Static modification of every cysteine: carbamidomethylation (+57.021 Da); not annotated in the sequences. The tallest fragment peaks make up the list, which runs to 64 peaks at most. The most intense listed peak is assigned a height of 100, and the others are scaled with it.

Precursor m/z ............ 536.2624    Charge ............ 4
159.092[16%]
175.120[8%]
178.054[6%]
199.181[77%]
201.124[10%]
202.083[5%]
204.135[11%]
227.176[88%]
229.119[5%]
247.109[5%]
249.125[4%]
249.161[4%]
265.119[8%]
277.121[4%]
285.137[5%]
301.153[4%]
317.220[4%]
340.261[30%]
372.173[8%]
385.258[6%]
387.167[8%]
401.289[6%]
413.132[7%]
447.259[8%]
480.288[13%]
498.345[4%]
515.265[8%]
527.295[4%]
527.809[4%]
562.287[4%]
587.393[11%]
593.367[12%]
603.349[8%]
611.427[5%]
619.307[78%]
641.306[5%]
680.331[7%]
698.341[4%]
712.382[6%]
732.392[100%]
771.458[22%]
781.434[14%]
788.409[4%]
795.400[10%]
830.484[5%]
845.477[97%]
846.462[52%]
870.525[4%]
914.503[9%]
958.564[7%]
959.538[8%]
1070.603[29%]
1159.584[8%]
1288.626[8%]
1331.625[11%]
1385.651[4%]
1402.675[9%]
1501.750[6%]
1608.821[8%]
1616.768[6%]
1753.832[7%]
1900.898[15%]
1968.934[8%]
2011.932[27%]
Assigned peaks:
175.120	y1+ +R
1159.584	y8+
1331.625	y10+ +GD
1402.675	y11+ +A
1501.750	y12+ +V
1616.768	y13+ +D
1753.832	y14+ +H
1900.898	y15+ +F
641.306	b5+
1385.651	y11-NH3+
2011.932	y16-NH3+
Shortlist: {"LQFHDVAGDIFHQQCK[+43.0058]R": "30%"}

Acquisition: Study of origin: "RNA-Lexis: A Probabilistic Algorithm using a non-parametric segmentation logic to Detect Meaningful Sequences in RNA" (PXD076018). This sample is of Homo sapiens origin. Digestion of the proteins employed trypsin. Acquired on Orbitrap Exploris 480. The software merged each recognised isotope cluster into one peak at charge 1.